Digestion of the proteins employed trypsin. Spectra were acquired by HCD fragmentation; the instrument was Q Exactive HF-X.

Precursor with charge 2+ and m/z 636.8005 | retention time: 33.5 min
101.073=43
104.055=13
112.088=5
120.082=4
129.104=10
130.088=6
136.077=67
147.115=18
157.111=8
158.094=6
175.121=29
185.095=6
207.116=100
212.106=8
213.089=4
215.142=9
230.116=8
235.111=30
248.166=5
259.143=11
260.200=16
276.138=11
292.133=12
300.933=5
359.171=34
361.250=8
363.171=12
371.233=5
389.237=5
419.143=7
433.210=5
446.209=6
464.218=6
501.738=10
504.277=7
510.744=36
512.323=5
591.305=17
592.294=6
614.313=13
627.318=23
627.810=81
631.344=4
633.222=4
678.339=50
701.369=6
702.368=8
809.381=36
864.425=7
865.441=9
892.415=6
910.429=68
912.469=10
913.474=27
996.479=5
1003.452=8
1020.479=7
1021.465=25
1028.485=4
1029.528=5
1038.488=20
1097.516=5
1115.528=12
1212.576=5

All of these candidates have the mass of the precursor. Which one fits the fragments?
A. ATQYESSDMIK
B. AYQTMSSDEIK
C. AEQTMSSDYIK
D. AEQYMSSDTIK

AYQTMSSDEIK, labeled B. The matched b and y ions number 4 for A, 10 for B, 2 for C and 3 for D.

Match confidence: 99%
What each peak is: a2 = 207.116, y8 = 910.429, imm. Y = 136.077, y6 = 678.339, imm. Q = 101.073, y7 = 809.381, y9-H2O^2+ = 510.744, b2 = 235.111, y9-NH3 = 1021.465, y9 = 1038.488, y1 = 147.115, y5 = 591.305, y2 = 260.200, imm. M = 104.055, b3 = 363.171, YQ internal = 292.133, y1-H2O = 129.104, QT internal = 230.116, QT-H2O internal = 212.106, y9-H2O = 1020.479, SSDE internal = 419.143, y4 = 504.277, b4-H2O = 446.209, b4 = 464.218, y1-NH3 = 130.088, y8-H2O = 892.415, y3-H2O = 371.233